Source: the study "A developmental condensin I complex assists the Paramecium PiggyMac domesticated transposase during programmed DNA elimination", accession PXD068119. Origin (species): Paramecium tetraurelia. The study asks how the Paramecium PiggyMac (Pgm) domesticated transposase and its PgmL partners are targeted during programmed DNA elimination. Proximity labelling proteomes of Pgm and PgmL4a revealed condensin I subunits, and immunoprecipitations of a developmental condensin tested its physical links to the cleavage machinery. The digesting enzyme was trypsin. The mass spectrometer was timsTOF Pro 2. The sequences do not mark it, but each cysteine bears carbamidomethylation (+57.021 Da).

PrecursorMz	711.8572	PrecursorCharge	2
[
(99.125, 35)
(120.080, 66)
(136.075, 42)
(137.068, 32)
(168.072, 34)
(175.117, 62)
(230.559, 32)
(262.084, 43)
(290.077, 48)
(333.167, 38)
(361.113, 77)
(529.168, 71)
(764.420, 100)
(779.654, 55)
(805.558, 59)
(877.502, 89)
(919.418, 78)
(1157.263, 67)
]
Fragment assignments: immonium F 120.08 | y1 175.12 | a2 262.08 | b2 290.08 | b3 361.11 | b5-NH3 529.17 | y6 764.42 | y7 877.50 | b8 919.42
Match: CEANALFIDTLR
Estimated confidence: 0.99
Alternatives: nothing close
Formula: C61H99N17O20S
Calculated monoisotopic mass: 1421.6973 Da
Error: +1.8 ppm
Bonds covered: 6 of 11
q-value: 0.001
Precursor neutral mass: 1421.700 Da
Order not fixed by the main ion series: C1-E2, N4-A5, F7-I8, D9-L11